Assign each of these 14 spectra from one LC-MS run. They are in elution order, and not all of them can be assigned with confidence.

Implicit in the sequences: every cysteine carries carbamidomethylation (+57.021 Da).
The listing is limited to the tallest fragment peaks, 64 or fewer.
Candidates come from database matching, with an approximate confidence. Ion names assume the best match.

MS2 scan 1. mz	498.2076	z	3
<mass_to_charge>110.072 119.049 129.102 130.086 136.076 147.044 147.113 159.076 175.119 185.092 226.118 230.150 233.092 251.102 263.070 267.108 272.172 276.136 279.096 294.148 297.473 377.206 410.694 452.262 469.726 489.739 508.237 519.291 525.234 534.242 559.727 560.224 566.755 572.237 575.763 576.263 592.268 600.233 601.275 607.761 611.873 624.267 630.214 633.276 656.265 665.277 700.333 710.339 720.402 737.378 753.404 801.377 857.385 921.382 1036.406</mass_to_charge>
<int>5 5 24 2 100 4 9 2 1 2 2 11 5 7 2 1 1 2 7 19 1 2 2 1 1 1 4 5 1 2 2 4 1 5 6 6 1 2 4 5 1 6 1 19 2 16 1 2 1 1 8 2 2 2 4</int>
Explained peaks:
y1 +K	147.113
y2 +M(ox)	294.148
y4 +YD	572.237
y5 +K	700.333
y6 +T	801.377
y7++ +H	469.726
y8++ +E	534.242
y9++ +M(ox)	607.761
y10++ +D	665.277
b2 +YD	279.096
b7	921.382
b9++ +YD	600.233
y1-H2O	129.102
y1-NH3	130.086
y2-CH4SO	230.150
y2-H2O	276.136
y4-CH4SO	508.237
y6-CH4SO	737.378
y8-H2O++	525.234
y9-CH4SO++	575.763
y10-CH4SO++	633.276
y10-H2O++	656.265
a2	251.102
int(DM(ox))	263.070
int(EH)	267.108
immonium H	110.072
immonium Y	136.076
y9-CH4SO++ isotope	576.263
First choice: YDM(ox)EHTKYDM(ox)K - very strong
Bond coverage: 9 of 10 | Protein match: Uncharacterized protein (A0A7M7TCF4)

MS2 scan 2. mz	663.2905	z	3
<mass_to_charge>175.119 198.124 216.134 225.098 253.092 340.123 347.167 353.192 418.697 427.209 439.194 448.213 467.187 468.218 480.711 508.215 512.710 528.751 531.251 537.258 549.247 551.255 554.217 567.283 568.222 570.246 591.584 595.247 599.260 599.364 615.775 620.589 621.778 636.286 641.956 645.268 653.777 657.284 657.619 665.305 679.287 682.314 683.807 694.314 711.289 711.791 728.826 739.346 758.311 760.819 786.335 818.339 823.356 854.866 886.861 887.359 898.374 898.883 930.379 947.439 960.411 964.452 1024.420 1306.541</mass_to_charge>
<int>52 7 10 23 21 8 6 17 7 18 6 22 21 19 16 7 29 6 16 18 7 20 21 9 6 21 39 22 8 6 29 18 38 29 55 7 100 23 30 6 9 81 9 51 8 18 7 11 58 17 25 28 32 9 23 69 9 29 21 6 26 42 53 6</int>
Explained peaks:
y1 +R	175.119
y3 +GD	347.167
y4 +T	448.213
y5 +M(ox)	595.247
y6 +Y	758.311
y7 +E	887.359
y8 +H	1024.420
y8++	512.710
y11 +GPQ	1306.541
y11++	653.777
y12++ +D	711.289
y13++ +V	760.819
y14++ +D	818.339
y15++ +H	886.861
y15+++	591.584
y16++ +S	930.379
y16+++	620.589
b2 +KS	216.134
b3 +H	353.192
b4 +D	468.218
b5 +V	567.283
b6 +D	682.314
b7 +G	739.346
b8++ +P	418.697
b9 +Q	964.452
b10++ +H	551.255
b11++ +E	615.775
y5-CH4SO	531.251
y6-CH4SO	694.314
y7-CH4SO	823.356
y8-CH4SO	960.411
y8-CH4SO++	480.711
y9-NH3++	568.222
y11-CH4SO++	621.778
y11-NH3++	645.268
y12-CH4SO++	679.287
y13-CH4SO++	728.826
y14-CH4SO++	786.335
y15-CH4SO++	854.866
b2-H2O	198.124
b16-H2O++	898.374
precursor-CH4SO+++	641.956
precursor-H2O+++	657.284
precursor-NH3+++	657.619
int(SH)	225.098
int(HD)	253.092
int(SHD)	340.123
int(SHDV)	439.194
int(HDVD)	467.187
First choice: KSHDVDGPQHEYM(ox)TGDR - very strong
Bond coverage: 15 of 16 | Protein match: Uncharacterized protein (A0A7M7TCF4)

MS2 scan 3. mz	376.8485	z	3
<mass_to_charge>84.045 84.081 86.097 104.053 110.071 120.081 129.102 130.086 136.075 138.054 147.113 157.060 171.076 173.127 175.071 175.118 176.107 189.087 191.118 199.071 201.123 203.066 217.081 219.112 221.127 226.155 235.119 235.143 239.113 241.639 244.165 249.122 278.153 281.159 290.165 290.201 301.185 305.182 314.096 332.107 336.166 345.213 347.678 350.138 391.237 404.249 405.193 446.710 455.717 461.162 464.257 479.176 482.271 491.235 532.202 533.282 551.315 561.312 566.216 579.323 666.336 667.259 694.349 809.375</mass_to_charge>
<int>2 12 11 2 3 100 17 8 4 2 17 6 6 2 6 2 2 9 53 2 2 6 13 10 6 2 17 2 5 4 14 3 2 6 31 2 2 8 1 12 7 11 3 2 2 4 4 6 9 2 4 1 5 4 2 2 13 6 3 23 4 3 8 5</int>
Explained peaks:
y1 +K	147.113
y2 +P	244.165
y3 +T	345.213
y4 +H	482.271
y4++	241.639
y5 +P	579.323
y5++	290.165
y6 +D	694.349
y6++	347.678
y7 +D	809.375
y7++	405.193
y8++ +T	455.717
b2 +AF	219.112
y1-H2O	129.102
y1-NH3	130.086
y2-H2O	226.155
y4-H2O	464.257
y5-H2O	561.312
y5-H2O++	281.159
y8-H2O++	446.710
b5-H2O	532.202
a2	191.118
int(TD-CO)	189.087
int(TD-H2O)	199.071
int(TD)	217.081
int(FT-CO)	221.127
int(PH)	235.119
int(HT)	239.113
int(FT)	249.122
int(TDD-H2O)	314.096
int(TDD)	332.107
int(PHT)	336.166
int(FTDD)	479.176
immonium K-NH3	84.081
immonium H	110.071
immonium F	120.081
First choice: AFTDDPHTPK - very strong
Bond coverage: 8 of 9 | Protein match: Aspartate aminotransferase (100120655, A0A7M7HB28)

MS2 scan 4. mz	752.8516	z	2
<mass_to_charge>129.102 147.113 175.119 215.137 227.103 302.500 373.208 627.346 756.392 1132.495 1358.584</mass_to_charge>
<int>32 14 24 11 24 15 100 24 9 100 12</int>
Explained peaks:
y1 +K	147.113
y3 +PE	373.208
b5	627.346
b6 +E	756.392
b9 +CTD	1132.495
b11 +PE	1358.584
y1-H2O	129.102
int(PE)	227.103
First choice: LREIDECTDPEK - strong
Bond coverage: 4 of 11 | Protein match: Eukaryotic translation initiation factor 4 gamma 3-like (A0A7M6UG08)

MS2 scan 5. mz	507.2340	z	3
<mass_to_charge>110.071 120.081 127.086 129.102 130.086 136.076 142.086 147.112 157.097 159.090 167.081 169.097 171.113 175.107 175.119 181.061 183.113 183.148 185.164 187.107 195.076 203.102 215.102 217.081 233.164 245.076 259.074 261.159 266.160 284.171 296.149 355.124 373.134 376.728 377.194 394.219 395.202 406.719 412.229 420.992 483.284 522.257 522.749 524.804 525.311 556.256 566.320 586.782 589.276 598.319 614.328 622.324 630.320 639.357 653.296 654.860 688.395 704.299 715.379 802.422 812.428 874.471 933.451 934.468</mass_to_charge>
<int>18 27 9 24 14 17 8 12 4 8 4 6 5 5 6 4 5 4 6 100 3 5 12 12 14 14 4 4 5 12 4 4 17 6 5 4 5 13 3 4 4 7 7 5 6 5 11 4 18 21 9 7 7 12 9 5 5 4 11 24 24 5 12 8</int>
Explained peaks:
y1 +K	147.112
y2 +H	284.171
y3 +Q	412.229
y4 +I	525.311
y5 +N	639.357
y6 +Y	802.422
y7 +M	933.451
y10++ +DEQ	653.296
b2 +DV	215.102
y1-H2O	129.102
y1-NH3	130.086
y2-H2O	266.160
y3-H2O	394.219
y3-NH3	395.202
y5-NH3	622.324
y8-NH3++	522.749
y9-H2O++	586.782
a2	187.107
int(DE-CO)	217.081
int(DE)	245.076
int(DEQ-H2O)	355.124
int(DEQ)	373.134
immonium H	110.071
immonium Y	136.076
First choice: DVDEQMYNIQHK - very strong
Bond coverage: 8 of 11 | Protein match: Tubulin beta chain (100116454, A0A7M7G2J8)

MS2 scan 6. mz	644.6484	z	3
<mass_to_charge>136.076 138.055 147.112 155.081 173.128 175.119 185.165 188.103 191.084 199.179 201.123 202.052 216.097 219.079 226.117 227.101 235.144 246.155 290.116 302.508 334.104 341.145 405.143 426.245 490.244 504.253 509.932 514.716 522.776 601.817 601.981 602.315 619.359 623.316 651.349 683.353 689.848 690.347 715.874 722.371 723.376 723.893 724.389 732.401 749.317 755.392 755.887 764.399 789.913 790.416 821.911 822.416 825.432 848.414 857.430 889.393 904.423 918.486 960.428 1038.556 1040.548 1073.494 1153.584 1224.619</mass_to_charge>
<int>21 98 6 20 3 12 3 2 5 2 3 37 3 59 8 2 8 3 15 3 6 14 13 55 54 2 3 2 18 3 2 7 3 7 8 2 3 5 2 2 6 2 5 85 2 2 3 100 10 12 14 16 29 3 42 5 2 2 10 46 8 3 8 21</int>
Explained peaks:
y1 +R	175.119
y4 +PAM(ox)	490.244
y10++	601.817
y11++ +V	651.349
y12++ +E	715.874
y13++ +P	764.399
y14++ +D	821.911
y15++ +A	857.430
b2 +AM(ox)	219.079
b3 +A	290.116
b4 +D	405.143
y4-CH4SO	426.245
y13-CH4SO++	732.401
y13-H2O++	755.392
y13-NH3++	755.887
y14-CH4SO++	789.913
y15-CH4SO++	825.432
b2-CH4SO	155.081
b3-CH4SO	226.117
b4-CH4SO	341.145
a2	191.084
precursor-CH4SO+++	623.316
int(M(ox)AD)	334.104
y14-CH4SO++ isotope	790.416
y14++ isotope	822.416
First choice: AM(ox)ADPEVQSILRDPAM(ox)R - very strong
Bond coverage: 8 of 16 | Protein match: Stress-induced-phosphoprotein 1 (100119701, A0A7M7G5E0)

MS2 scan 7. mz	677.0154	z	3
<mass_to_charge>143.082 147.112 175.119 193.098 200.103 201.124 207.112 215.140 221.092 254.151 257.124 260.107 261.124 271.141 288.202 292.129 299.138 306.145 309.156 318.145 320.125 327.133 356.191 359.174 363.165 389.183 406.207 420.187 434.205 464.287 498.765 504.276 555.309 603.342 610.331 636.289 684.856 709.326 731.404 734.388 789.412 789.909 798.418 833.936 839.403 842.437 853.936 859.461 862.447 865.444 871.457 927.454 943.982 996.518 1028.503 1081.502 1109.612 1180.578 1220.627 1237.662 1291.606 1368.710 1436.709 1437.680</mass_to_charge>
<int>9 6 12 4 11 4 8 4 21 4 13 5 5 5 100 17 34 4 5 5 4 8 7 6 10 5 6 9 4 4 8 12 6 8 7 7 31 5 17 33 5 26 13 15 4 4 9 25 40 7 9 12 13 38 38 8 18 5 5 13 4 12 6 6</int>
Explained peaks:
y1 +R	175.119
y2 +L	288.202
y4 +TD	504.276
y5 +V	603.342
y6 +Q	731.404
y7 +Q	859.461
y8 +H	996.518
y8++	498.765
y9 +L	1109.612
y9++	555.309
y10 +Q	1237.662
y11 +M	1368.710
y11++	684.856
y12++ +V	734.388
y13++ +Q	798.418
y14++ +A	833.936
y15++ +G	862.447
y16++ +Y	943.982
b2 +AA	143.082
b3 +Y	306.145
b4 +G	363.165
b5 +A	434.205
y7-NH3	842.437
y10-NH3	1220.627
y10-H2O++	610.331
y13-H2O++	789.412
y13-NH3++	789.909
y15-NH3++	853.936
a5	406.207
int(YG-CO)	193.098
int(AQ)	200.103
int(VT)	201.124
int(YG)	221.092
int(QQ)	257.124
int(MQ)	260.107
int(AYG)	292.129
int(QQV)	356.191
int(QVM)	359.174
int(YGAQ)	420.187
First choice: AAYGAQVMQLHQQVTDLR - very strong
Bond coverage: 15 of 17

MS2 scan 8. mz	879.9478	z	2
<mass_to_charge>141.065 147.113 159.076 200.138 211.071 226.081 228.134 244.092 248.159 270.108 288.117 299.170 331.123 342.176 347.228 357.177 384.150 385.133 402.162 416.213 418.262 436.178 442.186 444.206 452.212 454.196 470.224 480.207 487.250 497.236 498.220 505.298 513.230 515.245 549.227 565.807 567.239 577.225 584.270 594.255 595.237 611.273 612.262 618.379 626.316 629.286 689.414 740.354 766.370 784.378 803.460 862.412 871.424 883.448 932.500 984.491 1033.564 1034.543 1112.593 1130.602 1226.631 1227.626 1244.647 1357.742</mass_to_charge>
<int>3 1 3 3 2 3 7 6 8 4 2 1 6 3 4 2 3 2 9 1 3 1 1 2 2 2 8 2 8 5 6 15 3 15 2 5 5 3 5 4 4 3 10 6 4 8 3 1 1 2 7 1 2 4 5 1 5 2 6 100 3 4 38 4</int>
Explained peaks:
y1 +K	147.113
y2 +T	248.159
y3 +V	347.228
y4 +A	418.262
y5 +S	505.298
y6 +I	618.379
y7 +A	689.414
y8 +N	803.460
y9 +E	932.500
y10 +T	1033.564
y11 +P	1130.602
y11++	565.807
y12 +N	1244.647
y13 +L	1357.742
b2 +AS	159.076
b3 +E	288.117
b4 +N	402.162
b5 +L	515.245
b6 +N	629.286
y11-H2O	1112.593
y12-H2O	1226.631
y12-NH3	1227.626
b2-H2O	141.065
b3-H2O	270.108
b4-H2O	384.150
b4-NH3	385.133
b5-H2O	497.236
b5-NH3	498.220
b6-H2O	611.273
b6-NH3	612.262
a5	487.250
precursor-NH3++	871.424
int(NL-CO)	200.138
int(EN-H2O)	226.081
int(NL)	228.134
int(EN)	244.092
int(NAI)	299.170
int(SEN)	331.123
int(NLN)	342.176
int(ENL)	357.177
int(SENL)	444.206
int(PTENA)	513.230
int(PTENAI)	626.316
First choice: ASENLNPTENAISAVTK - very strong
Bond coverage: 15 of 16 | Protein match: TOG domain-containing protein (100114314, A0A7M7G908)

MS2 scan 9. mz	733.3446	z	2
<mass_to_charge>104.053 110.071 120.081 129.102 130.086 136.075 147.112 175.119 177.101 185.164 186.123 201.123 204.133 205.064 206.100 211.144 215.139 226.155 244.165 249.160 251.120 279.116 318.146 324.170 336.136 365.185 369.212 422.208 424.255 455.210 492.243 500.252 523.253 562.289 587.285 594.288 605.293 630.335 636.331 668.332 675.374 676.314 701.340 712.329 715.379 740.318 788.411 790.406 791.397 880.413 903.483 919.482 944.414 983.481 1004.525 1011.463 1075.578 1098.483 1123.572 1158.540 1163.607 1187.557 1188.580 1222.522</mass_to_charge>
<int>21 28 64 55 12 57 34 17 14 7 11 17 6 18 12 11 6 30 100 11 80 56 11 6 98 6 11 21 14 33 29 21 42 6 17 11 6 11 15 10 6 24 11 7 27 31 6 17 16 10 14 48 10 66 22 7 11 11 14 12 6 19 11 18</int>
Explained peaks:
y1 +K	147.112
y2 +P	244.165
y8	983.481
y8++	492.243
y10 +GF	1187.557
y10++	594.288
b2 +MF	279.116
b3 +G	336.136
b10	1222.522
y1-H2O	129.102
y1-NH3	130.086
y2-H2O	226.155
y8-CH4SO	919.482
y10-CH4SO	1123.572
y10-CH4SO++	562.289
a2	251.120
precursor-CH4SO++	701.340
int(LP)	211.144
int(PNHM(ox)ML)	740.318
immonium M	104.053
immonium H	110.071
immonium F	120.081
First choice: MFGFPNHM(ox)MLPK - weak; alternatively MFGFPNHMM(ox)LPK - very weak

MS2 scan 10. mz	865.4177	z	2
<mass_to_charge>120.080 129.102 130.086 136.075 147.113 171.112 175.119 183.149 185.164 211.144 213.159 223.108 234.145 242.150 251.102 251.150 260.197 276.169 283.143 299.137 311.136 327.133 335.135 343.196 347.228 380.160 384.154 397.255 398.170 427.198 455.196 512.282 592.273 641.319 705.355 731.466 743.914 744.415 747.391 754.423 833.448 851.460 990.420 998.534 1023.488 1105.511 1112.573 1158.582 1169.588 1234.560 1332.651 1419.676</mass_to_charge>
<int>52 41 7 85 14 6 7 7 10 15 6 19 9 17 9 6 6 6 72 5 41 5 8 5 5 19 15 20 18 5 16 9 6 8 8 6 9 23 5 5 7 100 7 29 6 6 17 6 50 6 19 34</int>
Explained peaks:
y1 +K	147.113
y2 +L	260.197
y3 +H	397.255
y4 +D	512.282
y5 +E	641.319
y7 +PL	851.460
y8 +F	998.534
y9 +N	1112.573
y10 +G	1169.588
y11 +Y	1332.651
y12 +S	1419.676
b2 +FY	311.136
b3 +S	398.170
y1-H2O	129.102
y1-NH3	130.086
y7-H2O	833.448
b3-H2O	380.160
a2	283.143
int(PL-CO)	183.149
int(PL)	211.144
int(YS-CO)	223.108
int(YS)	251.102
int(HL)	251.150
int(YGN)	335.135
int(PLEDH)	592.273
int(PLEDHL)	705.355
immonium F	120.080
immonium Y	136.075
First choice: FYSYGNFPLEDHLK - very strong
Bond coverage: 11 of 13 | Protein match: Presequence protease, mitochondrial (A0A7M7PZH9)

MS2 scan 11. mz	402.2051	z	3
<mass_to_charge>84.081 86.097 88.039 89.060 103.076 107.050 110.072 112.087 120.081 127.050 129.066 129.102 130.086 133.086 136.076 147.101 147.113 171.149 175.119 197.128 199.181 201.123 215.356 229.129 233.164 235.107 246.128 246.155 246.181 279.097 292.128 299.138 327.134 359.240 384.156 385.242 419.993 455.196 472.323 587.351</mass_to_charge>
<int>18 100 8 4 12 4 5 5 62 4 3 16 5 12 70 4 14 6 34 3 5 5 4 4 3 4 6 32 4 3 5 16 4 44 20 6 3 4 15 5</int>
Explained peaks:
y1 +R	175.119
y2 +A	246.155
y3 +L	359.240
y4 +L	472.323
y5 +D	587.351
b2 +YY	327.134
b3 +G	384.156
b4 +A	455.196
y2-NH3	229.129
a2	299.138
int(GA)	129.066
int(AY)	235.107
int(YD)	279.097
int(YGA)	292.128
immonium L/I	86.097
immonium D	88.039
immonium R-NH3	112.087
immonium Y	136.076
First choice: YYGAYDLLAR - very strong
Bond coverage: 8 of 9

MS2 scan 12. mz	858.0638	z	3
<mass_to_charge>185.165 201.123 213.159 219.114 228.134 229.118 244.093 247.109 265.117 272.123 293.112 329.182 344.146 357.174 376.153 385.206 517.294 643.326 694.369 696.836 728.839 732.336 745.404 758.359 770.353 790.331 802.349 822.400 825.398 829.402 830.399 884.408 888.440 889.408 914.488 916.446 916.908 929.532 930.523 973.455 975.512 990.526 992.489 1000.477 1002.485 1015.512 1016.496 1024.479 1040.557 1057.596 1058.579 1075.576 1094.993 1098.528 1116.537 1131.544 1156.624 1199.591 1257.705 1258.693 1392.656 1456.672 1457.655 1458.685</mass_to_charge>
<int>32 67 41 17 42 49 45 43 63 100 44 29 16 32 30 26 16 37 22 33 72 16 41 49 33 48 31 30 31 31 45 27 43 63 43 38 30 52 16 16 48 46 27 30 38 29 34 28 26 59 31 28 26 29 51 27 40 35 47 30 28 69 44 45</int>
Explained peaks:
y5	643.326
y6 +D	758.359
y7 +M	889.408
y8 +L	1002.485
y12	1456.672
y12++	728.839
y13++ +M(ox)	802.349
b3 +GVD	272.123
b4 +L	385.206
b10	1116.537
y7-CH4SO	825.398
y12-CH4SO++	696.836
y13-CH4SO++	770.353
b10-H2O	1098.528
int(DLD)	344.146
int(LDQ)	357.174
int(LDM(ox))	376.153
First choice: GVDLDQLLDM(ox)PNDQLMDLM(ox)HAR - strong
Bond coverage: 8 of 21 | Protein match: 40S ribosomal protein S15 (100113507, A0A7M7LL64)

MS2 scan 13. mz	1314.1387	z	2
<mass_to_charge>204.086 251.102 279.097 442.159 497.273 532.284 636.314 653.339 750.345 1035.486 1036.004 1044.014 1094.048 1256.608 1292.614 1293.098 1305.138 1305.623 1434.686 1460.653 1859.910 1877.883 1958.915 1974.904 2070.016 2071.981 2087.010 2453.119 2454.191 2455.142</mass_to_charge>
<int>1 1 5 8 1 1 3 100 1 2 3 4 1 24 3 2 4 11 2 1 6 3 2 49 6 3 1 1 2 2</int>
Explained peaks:
y5	653.339
y18	2087.010
y18++	1044.014
y21++ +YYV	1256.608
b2 +DY	279.097
b3 +Y	442.159
b16	1859.910
b17 +D	1974.904
b18 +P	2071.981
b21 +AFY	2453.119
y5-NH3	636.314
y6-H2O	750.345
y12-NH3	1460.653
y18-NH3	2070.016
y18-NH3++	1035.486
a2	251.102
precursor-H2O++	1305.138
precursor-NH3++	1305.623
First choice: DYYVPSALQLFSTSMRDPAFYR - strong
Bond coverage: 8 of 21

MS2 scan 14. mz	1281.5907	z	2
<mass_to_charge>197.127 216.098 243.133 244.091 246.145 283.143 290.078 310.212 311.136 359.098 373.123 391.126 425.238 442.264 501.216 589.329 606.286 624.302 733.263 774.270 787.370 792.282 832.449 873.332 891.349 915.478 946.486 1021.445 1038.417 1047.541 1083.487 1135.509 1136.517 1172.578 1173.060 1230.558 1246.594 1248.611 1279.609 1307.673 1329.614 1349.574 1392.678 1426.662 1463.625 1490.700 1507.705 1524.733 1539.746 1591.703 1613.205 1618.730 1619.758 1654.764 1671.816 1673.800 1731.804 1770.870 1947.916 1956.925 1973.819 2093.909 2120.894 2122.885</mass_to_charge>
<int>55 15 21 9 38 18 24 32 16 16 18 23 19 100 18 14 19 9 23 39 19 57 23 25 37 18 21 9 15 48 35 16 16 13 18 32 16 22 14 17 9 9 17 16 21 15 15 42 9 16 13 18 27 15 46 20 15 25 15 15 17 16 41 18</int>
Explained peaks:
y2 +LN	246.145
y4 +PV	442.264
y5 +F	589.329
y7 +KD	832.449
y8 +N	946.486
y9 +T	1047.541
y11 +FI	1307.673
y13 +GC	1524.733
y14 +F	1671.816
y15 +V	1770.870
b8	792.282
b9 +V	891.349
b10 +F	1038.417
b18	1973.819
b19 +F	2120.894
y4-NH3	425.238
y13-NH3	1507.705
y14-NH3	1654.764
b3-H2O	359.098
b8-H2O	774.270
b9-H2O	873.332
int(PV)	197.127
int(TN)	216.098
int(CE)	290.078
int(PVL)	310.212
int(TCE)	391.126
First choice: DTCETGGAVFGCFITNKDFPVLN - strong
Bond coverage: 10 of 22 | Protein match: Putative odorant binding protein 26 (OBP26, G8B1N1)

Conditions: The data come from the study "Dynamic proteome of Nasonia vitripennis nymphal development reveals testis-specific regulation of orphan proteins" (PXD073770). In terms of species, the sample is from Nasonia vitripennis. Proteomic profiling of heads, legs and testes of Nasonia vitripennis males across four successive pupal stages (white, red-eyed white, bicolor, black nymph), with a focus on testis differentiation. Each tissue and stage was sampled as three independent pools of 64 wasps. Tissues crushed in liquid nitrogen, lysed in PBS with 0.1% SDS and protease inhibitors; 15 µg short-run SDS-PAGE, single band in-gel reduced, alkylated, trypsin-digested; label-free nanoLC-MS/MS on Q Exactive HF. Digestion enzyme: trypsin. Instrument of acquisition: Q Exactive HF.